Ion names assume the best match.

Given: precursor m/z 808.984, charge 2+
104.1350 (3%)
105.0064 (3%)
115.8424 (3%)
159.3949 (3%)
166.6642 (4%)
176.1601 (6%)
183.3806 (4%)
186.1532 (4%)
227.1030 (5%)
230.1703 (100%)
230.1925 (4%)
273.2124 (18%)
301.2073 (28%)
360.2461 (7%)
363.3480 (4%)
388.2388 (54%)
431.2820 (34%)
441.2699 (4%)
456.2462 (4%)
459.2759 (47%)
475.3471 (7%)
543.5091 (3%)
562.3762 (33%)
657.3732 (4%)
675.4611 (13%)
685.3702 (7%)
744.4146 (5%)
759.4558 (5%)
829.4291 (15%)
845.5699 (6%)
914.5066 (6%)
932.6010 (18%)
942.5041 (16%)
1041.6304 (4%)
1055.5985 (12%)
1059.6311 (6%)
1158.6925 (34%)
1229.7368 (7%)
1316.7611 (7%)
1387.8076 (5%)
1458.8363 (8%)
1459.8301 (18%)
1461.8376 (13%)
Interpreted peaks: 475.3471 y2; 562.3762 y3; 675.4611 y4; 845.5699 y6; 932.6010 y7; 1158.6925 y9; 1229.7368 y10; 1316.7611 y11; 301.2073 b1; 388.2388 b2; 459.2759 b3; 685.3702 b5; 829.4291 b7; 942.5041 b8; 1055.5985 b9; 441.2699 b3-H2O; 273.2124 a1; 360.2461 a2; 431.2820 a3; 657.3732 a5; 227.1030 internal PE; 230.1703 cleaved tag
Plausible peptides:
#1 [TMT6plex]-ASAPESGLLSK[TMT6plex]V (0.99)
PTMs: a TMT 6/10/11-plex tag on the N-terminus and a TMT 6/10/11-plex tag on K11
Molecular formula: C66[13C]8H127N15[15N]2O22
Bond coverage: 9 of 11
Order not fixed by the main ion series: P4-E5, K11-V12

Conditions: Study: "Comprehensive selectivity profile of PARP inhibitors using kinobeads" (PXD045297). The origin of the sample is Homo sapiens. Conditions of this sample: material: lysate mix of HEK293, K-562, HepG2 cells and placenta; method: kinobeads pull-down, TMT labelled. The sample was digested using trypsin.